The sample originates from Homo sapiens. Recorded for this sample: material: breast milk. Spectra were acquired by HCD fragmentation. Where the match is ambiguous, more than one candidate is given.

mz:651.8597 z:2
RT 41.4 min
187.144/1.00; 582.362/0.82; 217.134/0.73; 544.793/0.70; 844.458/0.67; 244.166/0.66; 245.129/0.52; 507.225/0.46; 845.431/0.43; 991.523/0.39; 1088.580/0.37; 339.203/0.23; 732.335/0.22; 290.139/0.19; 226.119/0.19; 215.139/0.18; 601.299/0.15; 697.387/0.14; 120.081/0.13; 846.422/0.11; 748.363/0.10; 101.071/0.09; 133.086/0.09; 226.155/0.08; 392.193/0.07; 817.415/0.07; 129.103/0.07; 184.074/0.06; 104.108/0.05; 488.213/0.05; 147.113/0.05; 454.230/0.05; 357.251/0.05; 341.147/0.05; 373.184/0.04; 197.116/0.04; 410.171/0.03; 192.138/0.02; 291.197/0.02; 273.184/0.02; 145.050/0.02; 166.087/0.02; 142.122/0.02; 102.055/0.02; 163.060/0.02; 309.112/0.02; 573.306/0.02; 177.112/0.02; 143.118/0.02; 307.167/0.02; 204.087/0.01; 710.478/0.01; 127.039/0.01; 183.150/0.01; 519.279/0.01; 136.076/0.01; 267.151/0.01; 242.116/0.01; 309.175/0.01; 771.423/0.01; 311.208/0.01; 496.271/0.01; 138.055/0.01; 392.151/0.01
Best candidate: TIPFFDPQIPK
Est. probability: 0.99
Mods: none | Calculated mass: 1301.7020 Da | Error: +2.2 ppm | Matched intensity: 81% | Bond coverage: 8 of 10 | Protein match: Beta-casein (CSN2, P05814) | Location: 122-132
Fragment assignments:
147.113: y1 +K
244.166: y2 +P
357.251: y3 +I
582.362: y5 +PQ
697.387: y6 +D
844.458: y7 +F
991.523: y8 +F
496.271: y8++
1088.580: y9 +P
544.793: y9++
215.139: b2 +TI
129.103: y1-H2O
226.155: y2-H2O
187.144: a2
217.134: internal PF-CO
226.119: internal PQ
245.129: internal PF
339.203: internal PQI
341.147: internal DPQ
410.171: internal FFD
454.230: internal DPQI
488.213: internal FDPQ
507.225: internal PFFD
732.335: internal PFFDPQ
101.071: imm. Q
120.081: imm. F